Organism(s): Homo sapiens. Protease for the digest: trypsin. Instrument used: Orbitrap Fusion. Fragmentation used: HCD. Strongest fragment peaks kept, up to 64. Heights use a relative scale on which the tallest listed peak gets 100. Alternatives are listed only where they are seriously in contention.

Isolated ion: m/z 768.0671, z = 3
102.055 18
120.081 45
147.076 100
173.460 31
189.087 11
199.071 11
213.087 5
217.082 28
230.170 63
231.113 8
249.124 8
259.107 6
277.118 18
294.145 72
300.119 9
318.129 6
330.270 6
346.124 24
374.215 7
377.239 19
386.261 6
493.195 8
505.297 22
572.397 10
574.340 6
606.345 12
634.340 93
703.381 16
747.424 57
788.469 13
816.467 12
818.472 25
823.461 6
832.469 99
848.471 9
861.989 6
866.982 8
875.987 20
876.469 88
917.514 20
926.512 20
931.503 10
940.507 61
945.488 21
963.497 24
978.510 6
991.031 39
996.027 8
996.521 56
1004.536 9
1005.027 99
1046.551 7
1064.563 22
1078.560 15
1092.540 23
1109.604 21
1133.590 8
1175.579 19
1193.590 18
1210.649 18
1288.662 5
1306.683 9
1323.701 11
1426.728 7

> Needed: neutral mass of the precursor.
Using (m/z − 1.00728) × 3, the mass is 2301.179 Da.

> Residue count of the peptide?
It has 15 residues.

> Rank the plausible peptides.
[TMT6plex]-FQELESETLK[TMT6plex]SEEFQ, confident, 99%

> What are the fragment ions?
147.08 is y1 +Q; 294.15 is y2 +F; 996.52 is y6; 1109.60 is y7 +L; 1210.65 is y8 +T; 1426.73 is y10 +SE; 377.24 is b1 +[TMT6plex]-F; 505.30 is b2 +Q; 634.34 is b3 +E; 747.42 is b4 +L; 876.47 is b5 +E; 963.50 is b6 +S; 1092.54 is b7 +E; 1193.59 is b8 +T; 1306.68 is b9 +L; 832.47 is b10^2 +K[TMT6plex]; 875.99 is b11^2 +S; 940.51 is b12^2 +E; 1005.03 is b13^2 +E; 1078.56 is b14^2 +F; 277.12 is y2-17; 978.51 is y6-18; 945.49 is b6-18; 1175.58 is b8-18; 1288.66 is b9-18; 823.46 is b10-18^2; 866.98 is b11-18^2; 931.50 is b12-18^2; 996.03 is b13-18^2; 606.35 is a3; 848.47 is a5; 189.09 is ES-28 internal; 199.07 is ES-18 internal; 217.08 is ES internal; 300.12 is SET-18 internal; 318.13 is SET internal; 346.12 is ESE internal; 493.20 is SEEF internal; 572.40 is TLK[TMT6plex] internal; 574.34 is K[TMT6plex]SE internal; 703.38 is K[TMT6plex]SEE internal; 102.06 is immonium E; 120.08 is immonium F; 230.17 is intact tag

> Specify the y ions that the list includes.
y1, y2, y6, y7, y8 and y10.

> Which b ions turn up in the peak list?
b1, b2, b3, b4, b5, b6, b7, b8, b9, b10, b11, b12, b13 and b14.

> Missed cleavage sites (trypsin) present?
n = 1; after K10.